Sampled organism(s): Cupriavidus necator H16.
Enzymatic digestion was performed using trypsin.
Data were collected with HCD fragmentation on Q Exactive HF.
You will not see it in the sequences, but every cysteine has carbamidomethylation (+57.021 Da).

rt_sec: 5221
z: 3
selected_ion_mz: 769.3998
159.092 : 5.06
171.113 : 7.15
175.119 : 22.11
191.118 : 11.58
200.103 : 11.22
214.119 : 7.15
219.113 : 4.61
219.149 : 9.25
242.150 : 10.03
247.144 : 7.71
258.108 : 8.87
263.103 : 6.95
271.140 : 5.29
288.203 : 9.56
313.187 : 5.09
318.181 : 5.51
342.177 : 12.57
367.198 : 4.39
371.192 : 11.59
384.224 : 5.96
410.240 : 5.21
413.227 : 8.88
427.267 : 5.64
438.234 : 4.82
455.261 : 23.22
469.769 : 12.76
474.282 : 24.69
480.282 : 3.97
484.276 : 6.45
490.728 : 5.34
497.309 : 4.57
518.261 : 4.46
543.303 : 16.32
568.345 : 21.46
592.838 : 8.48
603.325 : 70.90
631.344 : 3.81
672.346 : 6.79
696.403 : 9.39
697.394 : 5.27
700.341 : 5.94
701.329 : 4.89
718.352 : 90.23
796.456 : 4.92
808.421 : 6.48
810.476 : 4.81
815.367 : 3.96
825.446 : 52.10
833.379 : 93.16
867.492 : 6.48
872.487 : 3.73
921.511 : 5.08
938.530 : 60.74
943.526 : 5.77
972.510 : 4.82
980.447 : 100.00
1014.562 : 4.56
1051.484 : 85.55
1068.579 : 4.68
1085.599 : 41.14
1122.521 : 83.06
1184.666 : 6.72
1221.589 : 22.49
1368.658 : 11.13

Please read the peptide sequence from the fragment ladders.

The precursor at m/z 769.3998, charge 3+, has a neutral mass of 2305.178 Da.

We read the y series from the C-terminus, starting from water plus a proton (19.018):
y1 175.119: +156.101 = R
y2 288.203: +113.084 = L/I
y3 474.282: +186.079 = W
y4 603.325: +129.043 = E
y5 718.352: +115.027 = maybe D
y6 833.379: +115.027 = D
y7 980.447: +147.068 = F
y8 1051.484: +71.037 = A
y9 1122.521: +71.037 = A
y10 1221.589: +99.068 = V
y11 1368.658: +147.069 = F
Step from the last y ion to MH+: 937.53 = unidentified residues

We read the b series from the N-terminus, starting from a proton (1.007):
b? 214.119: +213.112 = a gap that fits G + R, or N + V (order open)
b? 342.177: +128.058 = Q
b? 455.261: +113.084 = L/I
b? 568.345: +113.084 = L/I
b? 696.403: +128.058 = Q
b? 825.446: +129.043 = E
b? 938.530: +113.084 = L/I
b? 1085.599: +147.069 = F
b? 1184.666: +99.067 = V

Partial sequence: [213.112]QLLQELFVAAFD[115.027]EWLR. Leu and Ile weigh the same, so both are written L.

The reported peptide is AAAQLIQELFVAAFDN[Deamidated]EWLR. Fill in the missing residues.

AAA accounts for the 213.112 gap (calc. 213.111).
N[Deamidated] accounts for the 115.027 gap (calc. 115.027).
Its calculated mass is 2305.174 Da, and the precursor gives 2305.178.

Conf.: very high
Assignments:
159.09 immonium W
171.11 internal VA
175.12 y1
191.12 internal AF-CO
200.10 internal AQ
214.12 b3
219.11 internal AF
219.15 internal FV-CO
242.15 internal QL
247.14 internal FV
258.11 internal QE
263.10 internal FD
271.14 internal AAQ
288.20 y2
313.19 internal AQL
318.18 internal FVA
342.18 b4
371.19 internal IQE
384.22 internal AAQL
427.27 a5
438.23 b5-NH3
455.26 b5
474.28 y3
484.28 internal LIQE
490.73 y7^2
518.26 internal QELF
568.35 b6
603.33 y4
696.40 b7
700.34 y5-H2O
701.33 y5-NH3
718.35 y5
808.42 b8-NH3
815.37 y6-H2O
825.45 b8
833.38 y6
921.51 b9-NH3
938.53 b9
980.45 y7
1051.48 y8
1068.58 b10-NH3
1085.60 b10
1122.52 y9
1184.67 b11
1221.59 y10
1368.66 y11